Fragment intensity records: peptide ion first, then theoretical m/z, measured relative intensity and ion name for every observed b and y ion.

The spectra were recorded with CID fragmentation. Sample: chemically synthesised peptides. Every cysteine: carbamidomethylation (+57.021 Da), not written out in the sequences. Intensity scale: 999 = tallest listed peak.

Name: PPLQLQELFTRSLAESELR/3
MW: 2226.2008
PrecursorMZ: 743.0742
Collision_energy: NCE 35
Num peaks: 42
209.1264 4 y3 2+
288.2030 168 y2
308.1969 51 b3
317.1638 5 y5 2+
409.2243 8 y7 2+
417.2456 7 y3
436.2554 127 b4
504.2776 188 y4
530.7909 33 y9 2+
549.3395 58 b5
581.3148 81 y10 2+
633.3203 70 y5
654.8489 100 y11 2+
662.3746 113 b11 2+
677.3981 52 b6
704.3574 227 y6
711.3910 990 y12 2+
762.4327 50 b13 2+
775.9123 247 y13 2+
797.9512 60 b14 2+
806.4407 173 b7
817.4414 73 y7
839.9416 505 y14 2+
862.4725 243 b15 2+
896.4836 841 y15 2+
904.4734 131 y8
905.9885 111 b16 2+
919.5247 87 b8
960.5129 893 y16 2+
970.5098 509 b17 2+
1017.0549 791 y17 2+
1027.0519 73 b18 2+
1060.5746 8 y9
1065.5813 999 y18 2+
1066.5931 288 b9
1161.6222 5 y10
1167.6409 13 b10
1323.7419 8 b11
1410.7739 1 b12
1421.7747 2 y12
1523.8580 2 b13
1594.8951 2 b14

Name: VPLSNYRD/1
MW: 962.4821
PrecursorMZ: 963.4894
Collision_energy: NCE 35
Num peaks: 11
290.1459 5 y2
310.2125 18 b3
397.2445 23 b4
453.2092 40 y3
511.2875 65 b5
567.2521 30 y4
654.2842 150 y5
674.3508 103 b6
767.3682 129 y6
830.4519 999 b7
864.4210 47 y7

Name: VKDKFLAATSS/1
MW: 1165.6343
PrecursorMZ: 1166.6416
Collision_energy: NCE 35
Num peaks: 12
471.2926 45 b4
549.2878 6 y6
618.3610 64 b5
696.3563 20 y7
731.4450 316 b6
802.4822 554 b7
824.4512 113 y8
873.5193 973 b8
939.4782 141 y9
974.5670 995 b9
1061.5990 999 b10
1067.5731 10 y10

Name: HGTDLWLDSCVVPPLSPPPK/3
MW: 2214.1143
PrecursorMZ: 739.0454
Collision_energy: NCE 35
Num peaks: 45
244.1656 21 y2
263.1552 7 y5 2+
296.1353 5 b3
341.2183 59 y3
368.2236 50 y7 2+
411.1623 4 b4
412.2085 20 b7 2+
416.7500 404 y8 2+
438.2711 313 y4
466.2842 106 y9 2+
469.7220 21 b8 2+
513.2380 68 b9 2+
515.8184 75 y10 2+
524.2463 31 b5
525.3031 129 y5
595.8337 29 y11 2+
638.3872 50 y6
639.3497 49 y12 2+
642.7875 290 b11 2+
692.3217 512 b12 2+
696.8632 120 y13 2+
710.3256 97 b6
753.4053 31 y14 2+
823.4097 52 b7
832.4927 999 y8
845.9165 75 b15 2+
846.4449 101 y15 2+
889.4326 430 b16 2+
902.9869 63 y16 2+
931.5612 190 y9
938.4366 59 b8
960.5004 22 y17 2+
986.4853 88 b18 2+
1011.0242 20 y18 2+
1025.4686 39 b9
1030.6295 50 y10
1035.0117 93 b19 2+
1039.5350 27 y19 2+
1185.4994 34 b10
1190.6602 5 y11
1277.6923 8 y12
1284.5677 92 b11
1383.6361 152 b12
1392.7191 11 y13
1691.8826 4 y15

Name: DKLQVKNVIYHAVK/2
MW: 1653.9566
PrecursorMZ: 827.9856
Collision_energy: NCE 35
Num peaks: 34
244.1292 12 b2
246.1812 17 y2
317.2183 56 y3
357.2133 54 b3
415.2502 7 y7 2+
454.2773 172 y4
463.2769 8 b8 2+
472.2716 20 y8 2+
485.2718 58 b4
536.3191 22 y9 2+
584.3402 175 b5
585.8533 33 y10 2+
601.3506 25 b10 2+
617.3406 167 y5
649.8826 61 y11 2+
669.8801 68 b11 2+
705.3986 565 b12 2+
706.4246 464 y12 2+
712.4352 138 b6
730.4246 141 y6
754.9328 999 b13 2+
770.4721 850 y13 2+
829.4930 4 y7
925.5466 206 b8
943.5359 343 y8
1038.6306 149 b9
1071.6310 385 y9
1170.6993 211 y10
1201.6940 138 b10
1298.7579 96 y11
1338.7528 99 b11
1409.7899 36 b12
1411.8420 33 y12
1508.8584 20 b13

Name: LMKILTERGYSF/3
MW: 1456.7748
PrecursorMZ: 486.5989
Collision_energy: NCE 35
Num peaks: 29
166.0863 220 y1
187.1170 6 b3 2+
245.1318 60 b2
253.1183 121 y2
300.2011 16 b5 2+
315.1557 3 y5 2+
350.7249 24 b6 2+
373.2268 22 b3
415.2462 32 b7 2+
416.1816 31 y3
430.2009 71 y7 2+
473.2031 19 y4
486.3109 1 b4
521.8075 27 b9 2+
543.2849 10 y9 2+
599.3949 61 b5
603.3392 531 b10 2+
607.3324 329 y10 2+
629.3042 58 y5
646.8552 999 b11 2+
672.8527 419 y11 2+
700.4426 12 b6
758.3468 48 y6
829.4852 2 b7
859.3945 29 y7
972.4785 3 y8
985.5863 1 b8
1042.6078 1 b9
1085.5626 5 y9

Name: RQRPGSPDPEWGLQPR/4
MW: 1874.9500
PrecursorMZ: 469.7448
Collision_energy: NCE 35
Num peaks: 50
136.5895 5 y2 2+
143.0871 9 b2 2+
175.1190 18 y1
180.1118 1 b4 3+
199.1190 23 b5 3+
200.6188 14 y3 2+
221.1377 11 b3 2+
228.1296 9 b6 3+
257.1608 30 y4 2+
260.4806 13 b7 3+
272.1717 230 y2
285.6715 92 y5 2+
298.1748 10 b5 2+
331.1738 20 b9 3+
374.1880 186 b10 3+
378.7112 780 y6 2+
390.2172 11 b7 2+
400.2303 273 y3
436.2144 564 b11 3+
441.2681 45 b3
443.2325 7 y7 2+
447.7307 226 b8 2+
455.2216 416 b12 3+
491.7589 26 y8 2+
492.9163 436 b13 3+
496.2570 145 b9 2+
513.3143 158 y4
531.2707 6 y14 3+
538.3209 35 b4
560.7783 999 b10 2+
567.9534 9 b15 3+
570.3358 428 y5
573.9569 12 y15 3+
595.3423 32 b5
597.7988 67 y10 2+
641.3148 1 y11 2+
653.8180 321 b11 2+
682.3287 539 b12 2+
682.3743 539 b6
738.8707 34 b13 2+
756.4152 163 y6
779.4271 3 b7
796.4024 1 y14 2+
802.9000 7 b14 2+
851.4265 1 b15 2+
860.4317 1 y15 2+
885.4577 2 y7
894.4540 1 b8
982.5105 1 y8
1194.5902 1 y10

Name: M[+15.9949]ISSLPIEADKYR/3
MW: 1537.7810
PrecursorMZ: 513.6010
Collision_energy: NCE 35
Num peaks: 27
175.1190 4 y1
261.1267 67 b2
291.1557 3 y4 2+
326.6743 8 y5 2+
338.1823 6 y2
348.1588 50 b3
391.1956 7 y6 2+
435.1908 3 b4
447.7376 3 y7 2+
466.2773 10 y3
496.2640 135 y8 2+
548.2748 12 b5
552.8060 21 y9 2+
581.3042 5 y4
596.3220 145 y10 2+
601.3103 1 b11 2+
639.8381 999 y11 2+
645.3276 4 b6
652.3413 10 y5
696.3801 73 y12 2+
758.4117 2 b7
781.3839 10 y6
887.4543 1 b8
894.4680 1 y7
958.4914 1 b9
991.5208 11 y8
1073.5183 2 b10

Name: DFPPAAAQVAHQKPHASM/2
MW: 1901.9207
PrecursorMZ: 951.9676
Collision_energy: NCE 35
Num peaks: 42
308.1275 2 y3
360.1554 79 b3
445.1864 21 y4
457.2082 5 b4
528.2453 3 b5
542.2391 163 y5
553.2749 4 b11 2+
553.2822 4 y10 2+
599.2824 4 b6
617.3042 4 b12 2+
617.3115 4 y11 2+
652.8300 33 y12 2+
670.3195 85 b7
670.3341 85 y6
681.3517 6 b13 2+
688.3486 4 y13 2+
723.8672 8 y14 2+
729.8781 17 b14 2+
772.3936 610 y15 2+
798.3781 95 b8
798.3927 95 y7
798.4075 95 b15 2+
820.9199 18 y16 2+
833.9261 207 b16 2+
877.4421 135 b17 2+
894.4541 999 y17 2+
897.4465 36 b9
935.4516 123 y8
968.4836 20 b10
1006.4887 131 y9
1105.5425 95 b11
1105.5571 95 y10
1233.6011 79 b12
1233.6157 79 y11
1304.6528 64 y12
1361.6960 119 b13
1375.6899 23 y13
1446.7271 11 y14
1458.7488 3 b14
1543.7798 90 y15
1595.8077 1 b15
1640.8325 1 y16

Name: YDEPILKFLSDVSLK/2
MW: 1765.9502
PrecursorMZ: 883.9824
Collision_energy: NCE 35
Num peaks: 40
260.1969 23 y2
279.0975 40 b2
347.2289 140 y3
408.1401 93 b3
430.2316 4 b7 2+
446.2973 357 y4
454.7580 33 y8 2+
503.7658 13 b8 2+
505.1929 48 b4
518.8055 8 y9 2+
560.3079 30 b9 2+
561.3243 91 y5
575.3475 40 y10 2+
618.2770 71 b5
631.8896 33 y11 2+
648.3563 195 y6
661.3373 32 b11 2+
680.4160 999 y12 2+
710.8716 53 b12 2+
731.3610 203 b6
744.9373 881 y13 2+
754.3876 40 b13 2+
761.4404 289 y7
802.4507 105 y14 2+
810.9296 71 b14 2+
859.4560 83 b7
908.5088 791 y8
1006.5244 95 b8
1036.6038 530 y9
1119.6085 113 b9
1149.6877 348 y10
1206.6405 33 b10
1262.7719 59 y11
1321.6675 343 b11
1359.8246 167 y12
1420.7358 88 b12
1488.8672 17 y13
1507.7679 41 b13
1603.8942 13 y14
1620.8519 55 b14

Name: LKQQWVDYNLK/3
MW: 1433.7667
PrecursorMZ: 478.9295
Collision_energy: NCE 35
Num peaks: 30
147.1128 3 y1
242.1863 51 b2
249.6554 6 b4 2+
260.1969 6 y2
269.1552 6 y4 2+
326.6687 36 y5 2+
342.6950 201 b5 2+
370.2449 99 b3
374.2398 31 y3
376.2029 77 y6 2+
392.2292 189 b6 2+
449.7427 94 b7 2+
469.2425 75 y7 2+
498.3035 43 b4
533.2719 13 y8 2+
537.3031 136 y4
588.2958 87 b9 2+
597.3011 77 y9 2+
644.8379 16 b10 2+
652.3301 999 y5
661.3486 141 y10 2+
684.3828 102 b5
751.3985 238 y6
783.4512 20 b6
898.4781 2 b7
937.4778 18 y7
1061.5415 1 b8
1065.5364 1 y8
1175.5844 1 b9
1193.5950 1 y9

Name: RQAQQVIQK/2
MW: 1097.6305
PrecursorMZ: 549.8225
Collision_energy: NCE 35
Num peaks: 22
244.1656 37 y4 2+
275.1714 118 y2
285.1670 26 b2
306.6642 82 b5 2+
308.1949 28 y5 2+
356.1985 138 b6 2+
356.2041 138 b3
372.2242 70 y6 2+
388.2554 240 y3
412.7405 85 b7 2+
471.7720 217 y8 2+
476.7698 153 b8 2+
484.2627 135 b4
487.3239 147 y4
612.3212 227 b5
615.3824 79 y5
711.3896 406 b6
743.4410 86 y6
814.4781 18 y7
824.4737 999 b7
942.5367 54 y8
952.5323 551 b8